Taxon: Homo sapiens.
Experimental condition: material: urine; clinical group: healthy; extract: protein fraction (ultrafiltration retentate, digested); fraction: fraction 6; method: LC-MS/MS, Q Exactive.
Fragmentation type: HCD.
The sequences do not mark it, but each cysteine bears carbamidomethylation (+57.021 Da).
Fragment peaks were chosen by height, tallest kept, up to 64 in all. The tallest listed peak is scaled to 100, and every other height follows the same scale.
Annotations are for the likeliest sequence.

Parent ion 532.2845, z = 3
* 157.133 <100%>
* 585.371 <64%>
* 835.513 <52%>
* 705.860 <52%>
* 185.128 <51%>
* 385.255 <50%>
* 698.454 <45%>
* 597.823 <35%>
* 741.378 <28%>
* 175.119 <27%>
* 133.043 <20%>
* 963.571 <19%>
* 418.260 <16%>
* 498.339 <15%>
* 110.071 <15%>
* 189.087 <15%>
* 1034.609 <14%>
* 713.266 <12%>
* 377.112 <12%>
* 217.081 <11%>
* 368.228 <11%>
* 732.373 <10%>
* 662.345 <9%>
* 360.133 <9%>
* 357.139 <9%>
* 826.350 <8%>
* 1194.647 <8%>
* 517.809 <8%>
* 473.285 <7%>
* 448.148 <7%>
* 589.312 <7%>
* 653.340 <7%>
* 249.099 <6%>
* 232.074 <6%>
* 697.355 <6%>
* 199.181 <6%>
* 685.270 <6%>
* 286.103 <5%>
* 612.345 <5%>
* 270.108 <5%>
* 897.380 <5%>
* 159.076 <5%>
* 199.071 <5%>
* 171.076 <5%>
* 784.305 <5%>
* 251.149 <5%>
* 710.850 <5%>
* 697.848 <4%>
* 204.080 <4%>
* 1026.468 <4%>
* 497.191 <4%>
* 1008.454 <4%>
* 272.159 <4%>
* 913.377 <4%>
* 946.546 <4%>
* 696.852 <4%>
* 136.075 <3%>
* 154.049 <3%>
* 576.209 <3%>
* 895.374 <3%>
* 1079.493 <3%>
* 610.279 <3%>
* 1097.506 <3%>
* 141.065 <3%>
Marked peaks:
ion	m/z
y(1)	175.119
y(3)	385.255
y(4)	498.339
y(5)	585.371
y(6)	698.454
y(7)	835.513
y(7)^2+	418.260
y(8)	963.571
y(9)	1034.609
y(9)^2+	517.809
y(10)	1194.647
y(10)^2+	597.823
y(11)^2+	662.345
y(12)^2+	705.860
y(13)^2+	741.378
b(2)	185.128
b(3)	272.159
b(8)	897.380
b(10)	1097.506
y(3)-17	368.228
y(8)-17	946.546
y(8)-18^2+	473.285
y(10)-17^2+	589.312
y(11)-18^2+	653.340
y(12)-18^2+	696.852
y(13)-18^2+	732.373
b(10)-18	1079.493
a(2)	157.133
int(AS-18)	141.065
int(AS)	159.076
int(SE-28)	189.087
int(SE-18)	199.071
int(CA-28)	204.080
int(SE)	217.081
int(CA)	232.074
int(HL)	251.149
int(CAQ)	360.133
int(SEC)	377.112
int(ASEC)	448.148
int(CAQH)	497.191
Imm-H	110.071
Imm-C(cam)	133.043
y(12)-18^2+ 13C	697.355
First choice: LASECAQHLSLPLR
Probability correct: 99%
Runners-up: none close
Mods: only the fixed ones
Chemical formula: C68H115N21O21S
Calculated mass: 1593.8297 Da
Precursor mass error: +1.2 ppm
Explained intensity: 88%
Species: Homo sapiens